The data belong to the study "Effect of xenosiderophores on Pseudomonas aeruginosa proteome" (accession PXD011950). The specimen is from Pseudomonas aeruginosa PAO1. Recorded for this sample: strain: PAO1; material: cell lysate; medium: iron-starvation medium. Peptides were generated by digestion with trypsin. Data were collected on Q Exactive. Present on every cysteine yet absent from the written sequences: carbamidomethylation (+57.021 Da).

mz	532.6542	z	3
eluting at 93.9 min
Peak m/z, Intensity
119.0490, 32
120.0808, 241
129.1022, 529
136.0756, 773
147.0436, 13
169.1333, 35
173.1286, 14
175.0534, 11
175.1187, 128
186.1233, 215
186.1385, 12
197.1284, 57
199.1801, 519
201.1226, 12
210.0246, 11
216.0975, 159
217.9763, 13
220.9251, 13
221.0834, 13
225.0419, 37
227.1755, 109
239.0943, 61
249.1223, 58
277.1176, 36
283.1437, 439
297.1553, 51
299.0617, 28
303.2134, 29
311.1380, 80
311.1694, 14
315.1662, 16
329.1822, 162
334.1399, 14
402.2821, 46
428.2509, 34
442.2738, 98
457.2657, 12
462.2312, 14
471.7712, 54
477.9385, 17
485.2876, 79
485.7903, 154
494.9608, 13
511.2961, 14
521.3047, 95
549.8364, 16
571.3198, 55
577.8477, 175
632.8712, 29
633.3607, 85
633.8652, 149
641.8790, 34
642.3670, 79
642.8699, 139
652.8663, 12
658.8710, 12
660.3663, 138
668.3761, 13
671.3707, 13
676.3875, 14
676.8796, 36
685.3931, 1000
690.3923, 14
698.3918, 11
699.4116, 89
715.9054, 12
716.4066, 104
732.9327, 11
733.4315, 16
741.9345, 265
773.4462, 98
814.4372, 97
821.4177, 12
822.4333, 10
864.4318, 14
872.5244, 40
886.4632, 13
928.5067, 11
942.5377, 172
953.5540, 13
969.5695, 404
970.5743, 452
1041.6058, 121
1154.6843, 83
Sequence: IISQLVKDKELGPR
Reliability: confident
Modified residues: none; Chemical formula: C71H126N20O21; Monoisotopic mass: 1594.9406 Da; Error: +0.1 ppm; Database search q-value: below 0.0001; Source protein: Pyruvate dehydrogenase E1 component (aceE, Q59637); Location: 495-508; Organism: Pseudomonas aeruginosa; Neutral mass: 1594.941 Da; Order not shown by the fragments: Q4-L5, L11-P13
Labelled peaks: 175.1187 y1, 199.1801 a2, 227.1755 b2, 311.1694 internal ISQ-18, 329.1822 internal ISQ, 428.2509 y11^3+, 457.2657 y12^3+, 471.7712 y8^2+, 494.9608 y13^3+, 521.3047 y9^2+, 571.3198 y5, 577.8477 b10^2+, 632.8712 y11-18^2+, 633.3607 y11-17^2+, 641.8790 y11^2+, 676.3875 y12-18^2+, 676.8796 y12-17^2+, 685.3931 y12^2+, 699.4116 y6, 732.9327 y13-18^2+, 733.4315 y13-18^2+ 13C, 741.9345 y13^2+, 814.4372 y7, 942.5377 y8, 1041.6058 y9, 1154.6843 b10
Probable second peptide in the scan: YFEGKPVIEEVKR, 3+, precursor 531.96. Ions: 303.2134 y2, 311.1380 b2, 402.2821 y3, 660.3663 y5, 773.4462 y6, 821.4177 b7, 872.5244 y7, 969.5695 y8